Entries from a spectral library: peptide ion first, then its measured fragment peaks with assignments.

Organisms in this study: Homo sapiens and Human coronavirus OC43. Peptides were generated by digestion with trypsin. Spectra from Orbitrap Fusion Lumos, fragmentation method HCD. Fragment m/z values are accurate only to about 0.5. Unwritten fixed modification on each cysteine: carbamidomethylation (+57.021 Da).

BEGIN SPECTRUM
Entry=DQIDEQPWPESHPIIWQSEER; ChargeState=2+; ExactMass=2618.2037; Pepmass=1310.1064
|m/z|Rel. Int.|assignment|
|:---|:---|:---|
|175.2|11|y1|
|244.1|37|b2|
|245.2|10||
|256.1|8||
|284.2|13||
|304.2|14|y2|
|357.1|14|b3|
|373.1|8||
|472.2|13|b4|
|520.2|11|y4|
|601.0|20|b5|
|602.0|8|b5 isotope|
|648.1|14|y5|
|711.1|8|b6-18|
|716.1|7||
|729.2|22|b6|
|730.4|7||
|734.2|8||
|804.6|35|y13^2|
|826.2|8|b7|
|834.3|36|y6|
|835.2|20|y6 isotope|
|946.4|73|y15^2|
|947.4|23||
|948.3|12||
|1001.1|15|y16-18^2|
|1001.9|21||
|1012.2|7|b8|
|1075.3|17||
|1132.3|9|y18^2|
|1153.3|8||
|1154.3|13||
|1157.5|77|y9|
|1158.6|79|b19^2|
|1188.8|10|y19^2|
|1244.7|9||
|1253.1|10||
|1294.5|8|y10|
|1295.6|15||
|1302.0|38|parent-17^2|
|1312.2|12||
|1361.7|11||
|1362.7|16||
|1363.6|10||
|1371.2|42||
|1372.5|9||
|1381.7|10|y11|
|1382.7|18||
|1431.6|7||
|1432.5|7||
|1445.7|7|b12-17|
|1462.6|9|b12|
|1463.6|11||
|1587.7|8||
|1588.7|8||
|1607.8|43|y13|
|1608.8|100||
|1609.9|21||
|1673.7|7||
|1786.7|12||
|1794.8|11||
|1890.7|22|y15|
|1891.8|71||
|1892.8|27||
END SPECTRUM
Reliability: 99%